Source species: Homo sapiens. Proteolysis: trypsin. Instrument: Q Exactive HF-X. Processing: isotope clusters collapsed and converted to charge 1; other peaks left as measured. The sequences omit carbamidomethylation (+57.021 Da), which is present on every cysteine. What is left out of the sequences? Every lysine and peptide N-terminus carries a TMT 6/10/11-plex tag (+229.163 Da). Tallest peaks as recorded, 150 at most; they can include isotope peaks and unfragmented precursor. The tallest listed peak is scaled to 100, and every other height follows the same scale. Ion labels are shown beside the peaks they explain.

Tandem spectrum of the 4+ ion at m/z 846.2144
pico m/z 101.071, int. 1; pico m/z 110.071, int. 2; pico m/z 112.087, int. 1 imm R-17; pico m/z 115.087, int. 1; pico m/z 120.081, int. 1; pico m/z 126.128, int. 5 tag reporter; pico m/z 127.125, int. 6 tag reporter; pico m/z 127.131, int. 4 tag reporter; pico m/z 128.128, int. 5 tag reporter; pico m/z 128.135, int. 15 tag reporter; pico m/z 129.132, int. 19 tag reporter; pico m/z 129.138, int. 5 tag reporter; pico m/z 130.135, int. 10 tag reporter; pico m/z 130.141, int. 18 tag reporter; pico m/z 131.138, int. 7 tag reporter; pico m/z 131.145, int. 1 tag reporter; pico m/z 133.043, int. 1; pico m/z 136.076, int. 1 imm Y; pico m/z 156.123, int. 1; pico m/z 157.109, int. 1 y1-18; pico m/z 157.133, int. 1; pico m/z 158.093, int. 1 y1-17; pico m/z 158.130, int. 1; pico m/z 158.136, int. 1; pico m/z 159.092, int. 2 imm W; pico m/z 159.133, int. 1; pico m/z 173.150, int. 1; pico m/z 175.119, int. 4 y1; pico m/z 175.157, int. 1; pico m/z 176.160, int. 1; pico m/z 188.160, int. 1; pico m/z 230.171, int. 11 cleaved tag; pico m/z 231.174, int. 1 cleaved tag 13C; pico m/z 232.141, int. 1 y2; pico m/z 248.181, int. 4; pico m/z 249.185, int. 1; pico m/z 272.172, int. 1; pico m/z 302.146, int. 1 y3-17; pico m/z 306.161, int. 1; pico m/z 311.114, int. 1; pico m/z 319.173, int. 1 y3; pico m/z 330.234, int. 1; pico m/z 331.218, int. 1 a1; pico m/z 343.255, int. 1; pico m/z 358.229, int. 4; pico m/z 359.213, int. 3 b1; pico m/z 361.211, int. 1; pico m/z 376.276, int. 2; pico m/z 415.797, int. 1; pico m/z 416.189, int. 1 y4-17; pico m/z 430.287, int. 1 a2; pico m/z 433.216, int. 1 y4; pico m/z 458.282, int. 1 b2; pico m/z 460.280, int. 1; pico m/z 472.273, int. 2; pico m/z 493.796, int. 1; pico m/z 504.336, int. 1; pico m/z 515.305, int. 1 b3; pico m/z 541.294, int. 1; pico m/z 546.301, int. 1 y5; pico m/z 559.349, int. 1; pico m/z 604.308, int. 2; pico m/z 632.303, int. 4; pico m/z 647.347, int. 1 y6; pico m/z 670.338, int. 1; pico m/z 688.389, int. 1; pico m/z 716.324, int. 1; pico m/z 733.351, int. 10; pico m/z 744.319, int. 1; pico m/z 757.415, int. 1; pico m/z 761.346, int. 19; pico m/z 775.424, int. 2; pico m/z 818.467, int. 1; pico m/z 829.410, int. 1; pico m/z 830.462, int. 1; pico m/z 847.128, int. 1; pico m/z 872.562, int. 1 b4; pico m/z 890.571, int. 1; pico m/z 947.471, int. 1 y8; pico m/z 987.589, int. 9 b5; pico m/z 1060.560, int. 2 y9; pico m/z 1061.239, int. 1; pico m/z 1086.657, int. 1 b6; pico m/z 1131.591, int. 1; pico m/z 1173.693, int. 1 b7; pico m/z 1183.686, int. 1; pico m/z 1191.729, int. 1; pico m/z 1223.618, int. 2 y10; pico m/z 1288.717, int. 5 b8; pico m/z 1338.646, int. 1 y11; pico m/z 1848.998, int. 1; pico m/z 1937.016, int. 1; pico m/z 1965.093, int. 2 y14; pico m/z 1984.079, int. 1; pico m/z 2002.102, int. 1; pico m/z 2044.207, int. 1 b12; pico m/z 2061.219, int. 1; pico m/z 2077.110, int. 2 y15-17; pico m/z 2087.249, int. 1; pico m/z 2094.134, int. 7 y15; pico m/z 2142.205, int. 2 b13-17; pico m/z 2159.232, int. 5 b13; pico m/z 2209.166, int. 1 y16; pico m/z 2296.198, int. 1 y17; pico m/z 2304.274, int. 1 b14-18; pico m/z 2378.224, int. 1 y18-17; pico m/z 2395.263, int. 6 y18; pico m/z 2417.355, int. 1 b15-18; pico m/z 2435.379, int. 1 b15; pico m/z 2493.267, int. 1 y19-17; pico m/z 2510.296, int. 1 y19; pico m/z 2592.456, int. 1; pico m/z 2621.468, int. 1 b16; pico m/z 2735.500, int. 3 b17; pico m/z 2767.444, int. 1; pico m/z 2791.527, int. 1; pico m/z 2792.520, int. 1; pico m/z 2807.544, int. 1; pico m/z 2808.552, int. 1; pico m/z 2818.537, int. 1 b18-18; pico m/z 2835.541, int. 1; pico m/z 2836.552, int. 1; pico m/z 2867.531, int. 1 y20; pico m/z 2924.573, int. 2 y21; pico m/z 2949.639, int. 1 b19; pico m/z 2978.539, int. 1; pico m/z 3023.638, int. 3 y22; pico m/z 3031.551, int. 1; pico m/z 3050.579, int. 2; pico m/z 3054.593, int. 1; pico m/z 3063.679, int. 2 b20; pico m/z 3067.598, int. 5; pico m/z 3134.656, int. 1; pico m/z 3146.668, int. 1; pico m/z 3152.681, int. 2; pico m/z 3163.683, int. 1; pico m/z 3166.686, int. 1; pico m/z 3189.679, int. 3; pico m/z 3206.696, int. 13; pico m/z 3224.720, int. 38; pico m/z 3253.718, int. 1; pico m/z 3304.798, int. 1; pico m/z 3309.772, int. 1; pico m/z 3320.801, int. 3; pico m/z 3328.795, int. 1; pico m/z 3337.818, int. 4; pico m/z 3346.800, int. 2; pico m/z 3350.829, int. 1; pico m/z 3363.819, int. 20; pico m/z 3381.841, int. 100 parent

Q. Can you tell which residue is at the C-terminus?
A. Arginine, i.e. R.

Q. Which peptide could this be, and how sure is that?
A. EVGKDVSDEKLRDYIWNTLNSGR (confidence 0.99)

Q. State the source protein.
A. Citrate synthase, mitochondrial (CS, O75390), residues 318 to 340.

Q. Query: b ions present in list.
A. b1, b2, b3, b4, b5, b6, b7, b8, b12, b13, b15, b16, b17, b19 and b20.